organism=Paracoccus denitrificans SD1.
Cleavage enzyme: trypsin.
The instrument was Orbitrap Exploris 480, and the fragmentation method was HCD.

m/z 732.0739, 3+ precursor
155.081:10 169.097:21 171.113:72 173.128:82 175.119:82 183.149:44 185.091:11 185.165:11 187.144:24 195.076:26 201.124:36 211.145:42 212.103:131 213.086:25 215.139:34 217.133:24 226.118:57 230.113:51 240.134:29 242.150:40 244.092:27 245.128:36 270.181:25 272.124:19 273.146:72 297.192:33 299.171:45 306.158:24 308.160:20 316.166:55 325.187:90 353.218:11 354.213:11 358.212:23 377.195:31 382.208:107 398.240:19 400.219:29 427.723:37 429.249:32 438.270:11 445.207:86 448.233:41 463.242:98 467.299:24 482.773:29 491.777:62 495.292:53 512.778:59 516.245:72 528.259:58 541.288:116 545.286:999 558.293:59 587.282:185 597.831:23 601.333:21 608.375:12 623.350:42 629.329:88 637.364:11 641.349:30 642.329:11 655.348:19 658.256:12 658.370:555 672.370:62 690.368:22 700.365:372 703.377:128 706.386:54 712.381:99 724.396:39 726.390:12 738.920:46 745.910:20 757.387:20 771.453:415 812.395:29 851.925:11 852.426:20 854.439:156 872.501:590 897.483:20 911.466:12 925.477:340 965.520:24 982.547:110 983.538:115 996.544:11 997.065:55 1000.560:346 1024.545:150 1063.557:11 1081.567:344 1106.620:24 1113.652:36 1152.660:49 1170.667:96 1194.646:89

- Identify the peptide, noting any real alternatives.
  - LPFAEAAPGAVGLQTLLPAAMR, firm

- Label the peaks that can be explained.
  - 175.12: y1
- 306.16: y2
- 377.20: y3
- 448.23: y4
- 545.29: y5
- 273.15: y5^2
- 658.37: y6
- 771.45: y7
- 872.50: y8
- 1000.56: y9
- 1113.65: y10
- 1170.67: y11
- 211.15: b2
- 358.21: b3
- 429.25: b4
- 558.29: b5
- 629.33: b6
- 700.37: b7
- 854.44: b9
- 925.48: b10
- 1024.55: b11
- 1081.57: b12
- 1194.65: b13
- 528.26: y5-17
- 641.35: y6-17
- 982.55: y9-18
- 983.54: y9-17
- 491.78: y9-18^2
- 1152.66: y11-18
- 738.92: y15-18^2
- 1063.56: b12-18
- 183.15: a2
- 601.33: a6
- 672.37: a7
- 897.48: a10
- 996.54: a11
- 155.08: int(PG)
- 169.10: int(AP)
- 171.11: int(AV)
- 187.14: int(TL-28)
- 212.10: int(QT-18)
- 215.14: int(TL)
- 217.13: int(PF-28)
- 226.12: int(APG)
- 230.11: int(QT)
- 240.13: int(AAP)
- 242.15: int(LQ)
- 245.13: int(PF)
- 270.18: int(VGL)
- 272.12: int(AEA)
- 299.17: int(GLQ)
- 316.17: int(PFA)
- 325.19: int(PGAV)
- 353.22: int(LPAA)
- 382.21: int(PGAVG)
- 398.24: int(VGLQ)
- 400.22: int(GLQT)
- 445.21: int(PFAE)
- 495.29: int(PGAVGL)
- 516.25: int(PFAEA)
- 587.28: int(PFAEAA)

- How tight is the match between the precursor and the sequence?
  The theoretical m/z is 732.0733, which gives an error of +0.9 ppm.